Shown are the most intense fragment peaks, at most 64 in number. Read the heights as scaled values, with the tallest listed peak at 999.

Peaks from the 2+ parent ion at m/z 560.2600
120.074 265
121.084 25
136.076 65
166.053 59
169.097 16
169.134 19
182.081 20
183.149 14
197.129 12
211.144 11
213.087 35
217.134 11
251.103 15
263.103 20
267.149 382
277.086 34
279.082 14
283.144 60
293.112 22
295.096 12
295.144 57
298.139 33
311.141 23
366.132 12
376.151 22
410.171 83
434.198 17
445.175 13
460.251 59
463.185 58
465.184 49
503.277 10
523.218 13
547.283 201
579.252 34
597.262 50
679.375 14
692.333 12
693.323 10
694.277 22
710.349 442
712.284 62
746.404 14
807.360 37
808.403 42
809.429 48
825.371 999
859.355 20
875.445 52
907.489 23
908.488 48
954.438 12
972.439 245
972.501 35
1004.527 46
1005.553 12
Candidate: FFDYSGRDL [99%]
Mods: none | Elemental formula: C52H70N12O16 | Bond coverage: 5 of 8 | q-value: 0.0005 | Observed mass: 1118.505 Da | Order not shown by the fragments: G6-L9
Annotated peaks:
120.074 265 ?
121.084 25 ?
136.076 65 Imm-Y
166.053 59 ?
169.097 16 ?
169.134 19 ?
182.081 20 ?
183.149 14 ?
197.129 12 ?
211.144 11 ?
213.087 35 ?
217.134 11 ?
251.103 15 internal YS
263.103 20 internal FD
267.149 382 a2
277.086 34 ?
279.082 14 ?
283.144 60 ?
293.112 22 ?
295.096 12 ?
295.144 57 b2
298.139 33 ?
311.141 23 ?
366.132 12 internal DYS
376.151 22 ?
410.171 83 b3
434.198 17 ?
445.175 13 ?
460.251 59 y4
463.185 58 ?
465.184 49 ?
503.277 10 ?
523.218 13 ?
547.283 201 y5
579.252 34 ?
597.262 50 ?
679.375 14 ?
692.333 12 y6-H2O
693.323 10 y6-NH3
694.277 22 ?
710.349 442 y6
712.284 62 ?
746.404 14 ?
807.360 37 y7-H2O
808.403 42 ?
809.429 48 ?
825.371 999 y7
859.355 20 ?
875.445 52 ?
907.489 23 ?
908.488 48 ?
954.438 12 y8-H2O
972.439 245 y8
972.501 35 ?
1004.527 46 ?
1005.553 12 ?

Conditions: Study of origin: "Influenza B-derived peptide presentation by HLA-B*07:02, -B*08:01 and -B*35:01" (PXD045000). The sample was obtained from Homo sapiens. Conditions of this sample: strain: C1R.B*35:01; material: B-lymphoblastoid cells; genotype: transfected with HLA-B*35:01; treatment: uninfected; extract: HLA class I peptides immunopurified with W6/32 antibody; fraction: pool 2. Protease: none. MS instrument: Q Exactive.